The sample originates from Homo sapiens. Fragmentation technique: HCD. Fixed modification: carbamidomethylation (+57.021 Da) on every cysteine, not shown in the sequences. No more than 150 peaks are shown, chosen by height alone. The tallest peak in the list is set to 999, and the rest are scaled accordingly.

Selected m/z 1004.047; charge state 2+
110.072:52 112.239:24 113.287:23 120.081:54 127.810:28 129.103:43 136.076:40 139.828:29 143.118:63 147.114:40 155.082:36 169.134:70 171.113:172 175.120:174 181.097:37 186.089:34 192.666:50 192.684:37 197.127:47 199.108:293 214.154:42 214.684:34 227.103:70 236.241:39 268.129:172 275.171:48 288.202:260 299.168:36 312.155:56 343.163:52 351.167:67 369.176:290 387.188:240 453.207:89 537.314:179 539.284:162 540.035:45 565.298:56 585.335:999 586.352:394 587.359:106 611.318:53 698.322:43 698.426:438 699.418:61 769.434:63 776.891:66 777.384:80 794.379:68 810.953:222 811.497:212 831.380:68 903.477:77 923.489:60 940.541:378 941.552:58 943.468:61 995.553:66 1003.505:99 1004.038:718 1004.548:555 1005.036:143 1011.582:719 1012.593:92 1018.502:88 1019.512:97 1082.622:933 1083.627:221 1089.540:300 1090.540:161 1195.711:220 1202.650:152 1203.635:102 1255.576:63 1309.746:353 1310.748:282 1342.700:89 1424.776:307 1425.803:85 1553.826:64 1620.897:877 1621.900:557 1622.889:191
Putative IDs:
- PTSTPVDNLAAEILPAELR (99%)
Elemental formula: C88H147N23O30; Theoretical neutral mass: 2006.0684 Da; Intensity explained: 73%; Cleavages seen: 13 of 18; From protein: Protein Hook homolog 2 (HOOK2, Q96ED9); Residues: 440-458; Organism: Homo sapiens; Neutral mass: 2006.079 Da; Residues the ladder does not order: P1-T2, S3-T4, P5-V6, P15-E17
Peak identities: 169.134 is int. PV-CO, 171.113 is a_2, 175.120 is y_1, 181.097 is b_2-H2O, 197.127 is int. PV, 199.108 is b_2, 268.129 is b_3-H2O, 288.202 is y_2, 312.155 is int. PVD, 343.163 is int. DNL, 369.176 is b_4-H2O, 387.188 is b_4, 539.284 is int. PVDNL, 565.298 is b_6-H2O, 585.335 is y_5, 698.426 is y_6, 810.953 is y_15 2+, 811.497 is y_7, 940.541 is y_8, 941.552 is y_8 isotope, 1004.038 is precursor 2+, 1004.548 is precursor 2+ isotope, 1011.582 is y_9, 1012.593 is y_9 isotope, 1082.622 is y_10, 1083.627 is y_10 isotope, 1195.711 is y_11, 1309.746 is y_12, 1310.748 is y_12 isotope, 1424.776 is y_13, 1620.897 is y_15, 1621.900 is y_15 isotope, 1622.889 is y_15 2nd isotope